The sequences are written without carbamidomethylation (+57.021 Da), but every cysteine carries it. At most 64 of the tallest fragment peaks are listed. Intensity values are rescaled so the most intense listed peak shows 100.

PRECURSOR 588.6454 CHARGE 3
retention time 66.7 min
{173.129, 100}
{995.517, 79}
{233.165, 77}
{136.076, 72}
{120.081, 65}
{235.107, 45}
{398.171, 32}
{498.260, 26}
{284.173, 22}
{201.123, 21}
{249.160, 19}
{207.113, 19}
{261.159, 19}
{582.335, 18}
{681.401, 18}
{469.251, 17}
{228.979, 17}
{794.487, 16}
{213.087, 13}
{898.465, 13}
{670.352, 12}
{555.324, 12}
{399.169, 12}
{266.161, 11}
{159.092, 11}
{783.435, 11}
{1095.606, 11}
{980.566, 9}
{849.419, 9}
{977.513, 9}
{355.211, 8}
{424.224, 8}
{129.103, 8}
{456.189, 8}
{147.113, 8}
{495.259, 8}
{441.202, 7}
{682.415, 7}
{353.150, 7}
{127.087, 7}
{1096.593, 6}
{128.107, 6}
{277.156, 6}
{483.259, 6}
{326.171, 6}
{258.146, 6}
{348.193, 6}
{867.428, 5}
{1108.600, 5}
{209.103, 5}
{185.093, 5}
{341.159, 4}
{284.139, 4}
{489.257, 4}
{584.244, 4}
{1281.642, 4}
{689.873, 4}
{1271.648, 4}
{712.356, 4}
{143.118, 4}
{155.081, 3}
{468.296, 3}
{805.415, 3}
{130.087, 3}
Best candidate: TVGAGPWDWLVIGQHK - near certain, 99%
Intensity explained: 31%
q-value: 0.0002
Observed mass: 1762.914 Da
Order taken from the database: T1-V2, A4-G5, G13-Q14
Ions assigned: y(1) at 147.113, y(2) at 284.173, y(4) at 469.251, y(5) at 582.335, y(6) at 681.401, y(7) at 794.487, y(8) at 980.566, y(9) at 1095.606, y(11)^2+ at 689.873, b(2) at 201.123, b(3) at 258.146, b(6) at 483.259, y(1)-18 at 129.103, y(1)-17 at 130.087, y(2)-18 at 266.161, a(2) at 173.129, int. GPW at 341.159, int. PWD at 399.169, int. GPWD at 456.189, imm W at 159.092
Another precursor seems to contribute: FIYAYIPDIDSLAHK [z=3] - b(2) at 261.159, y(3) at 355.211, b(3) at 424.224, y(4) at 468.296, b(4) at 495.259, y(5) at 555.324, y(6) at 670.352, y(7) at 783.435, y(8) at 898.465, y(9) at 995.517, y(10) at 1108.600

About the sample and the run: Digested with trypsin. Spectra were recorded on Orbitrap Exploris 480 using HCD fragmentation.